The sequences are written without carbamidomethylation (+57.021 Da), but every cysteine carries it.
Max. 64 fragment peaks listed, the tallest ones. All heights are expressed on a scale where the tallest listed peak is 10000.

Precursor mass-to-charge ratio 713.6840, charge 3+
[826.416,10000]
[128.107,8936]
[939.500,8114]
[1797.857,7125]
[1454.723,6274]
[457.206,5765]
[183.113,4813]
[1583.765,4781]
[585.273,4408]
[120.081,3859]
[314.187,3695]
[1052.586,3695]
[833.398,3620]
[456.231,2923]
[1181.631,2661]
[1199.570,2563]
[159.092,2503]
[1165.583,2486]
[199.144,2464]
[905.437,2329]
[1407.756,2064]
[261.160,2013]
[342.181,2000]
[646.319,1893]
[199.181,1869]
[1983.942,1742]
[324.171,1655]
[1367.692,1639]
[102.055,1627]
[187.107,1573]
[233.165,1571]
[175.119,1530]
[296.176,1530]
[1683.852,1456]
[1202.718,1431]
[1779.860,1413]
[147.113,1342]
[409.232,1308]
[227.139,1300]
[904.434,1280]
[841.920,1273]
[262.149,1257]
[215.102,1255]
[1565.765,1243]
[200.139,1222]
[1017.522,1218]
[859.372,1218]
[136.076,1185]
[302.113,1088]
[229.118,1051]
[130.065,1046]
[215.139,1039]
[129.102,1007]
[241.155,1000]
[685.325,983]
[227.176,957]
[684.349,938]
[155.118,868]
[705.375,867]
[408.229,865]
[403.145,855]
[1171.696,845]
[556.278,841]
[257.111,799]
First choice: [Acetyl]-LWDVESGEELLLQEGHSR 0.80
Peak assignments: {"102.055": "immonium E", "128.107": "a_1", "159.092": "immonium W", "175.119": "y_1", "187.107": "int DV-CO", "199.181": "int LL-CO", "215.102": "int DV", "227.176": "int LL", "229.118": "int VE", "262.149": "y_2", "302.113": "int WD", "314.187": "a_2", "324.171": "b_2-H2O", "342.181": "b_2", "403.145": "int ESGE", "456.231": "y_4", "457.206": "b_3", "556.278": "b_4", "585.273": "y_5", "684.349": "y_12^2+", "685.325": "b_5", "826.416": "y_7", "841.920": "y_15^2+", "939.500": "y_8", "1052.586": "y_9", "1181.631": "y_10", "1367.692": "y_12", "1454.723": "y_13", "1565.765": "y_14-H2O", "1583.765": "y_14", "1779.860": "y_16-H2O", "1797.857": "y_16", "1983.942": "y_17"}

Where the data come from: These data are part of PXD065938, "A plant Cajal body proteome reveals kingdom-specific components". The sample was prepared from Nicotiana benthamiana. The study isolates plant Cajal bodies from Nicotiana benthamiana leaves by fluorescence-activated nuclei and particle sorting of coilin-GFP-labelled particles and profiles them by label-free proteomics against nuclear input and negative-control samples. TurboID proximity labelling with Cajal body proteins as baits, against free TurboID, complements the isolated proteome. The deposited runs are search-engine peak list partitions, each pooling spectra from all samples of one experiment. Recorded for this sample: material: leaf nuclear fractions and isolated Cajal bodies; extract: fluorescence-activated sorted nuclei and particles, crosslink reversed; method: label-free, Orbitrap Exploris 480, top20 HCD; pooled peak list. enzyme=trypsin. Note that fragments of known charge are reported as if singly charged.